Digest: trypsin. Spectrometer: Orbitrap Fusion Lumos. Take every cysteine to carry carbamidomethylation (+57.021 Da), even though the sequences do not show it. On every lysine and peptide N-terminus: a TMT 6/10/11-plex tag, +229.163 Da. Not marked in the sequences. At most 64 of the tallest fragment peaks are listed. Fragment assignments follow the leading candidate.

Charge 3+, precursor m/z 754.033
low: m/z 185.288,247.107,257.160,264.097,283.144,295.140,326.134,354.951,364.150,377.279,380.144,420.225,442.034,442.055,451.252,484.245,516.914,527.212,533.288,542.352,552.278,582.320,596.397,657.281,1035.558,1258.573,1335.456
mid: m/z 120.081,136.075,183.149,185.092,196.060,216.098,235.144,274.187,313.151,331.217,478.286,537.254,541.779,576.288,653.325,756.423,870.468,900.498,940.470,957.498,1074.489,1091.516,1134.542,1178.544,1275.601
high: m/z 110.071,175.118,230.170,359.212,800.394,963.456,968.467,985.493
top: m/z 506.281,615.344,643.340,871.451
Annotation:
175.118 y1 +R
274.187 y2 +V
552.278 y4 +DY
653.325 y5 +T
800.394 y6 +F
963.456 y7 +Y
1091.516 y8 +Q
1178.544 y9 +S
1275.601 y10 +P
359.212 b1 +E
506.281 b2 +F
643.340 b3 +H
756.423 b4 +L
871.451 b5 +D
985.493 b6 +N
541.779 b7(2+) +P
257.160 y2-NH3
420.225 y3-NH3
1074.489 y8-NH3
537.254 y8-H2O(2+)
1258.573 y10-NH3
968.467 b6-NH3
484.245 b6-H2O(2+)
576.288 b8-H2O(2+)
331.217 a1
478.286 a2
615.344 a3
957.498 a6
185.092 int. PS
216.098 int. SQ
295.140 int. PSQ-H2O
313.151 int. PSQ
364.150 int. FTD
380.144 int. TDY
527.212 int. YFTD
110.071 immonium H
120.081 immonium F
136.075 immonium Y
230.170 cleaved tag
Proposed sequence: EFHLDNPSQYFTDYVR - 0.99
Chemical formula: C101[13C]4H147N24[15N]O31
Share of listed intensity explained: 85%
Bond coverage: 14 of 15
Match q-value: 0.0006
Observed mass: 2259.077 Da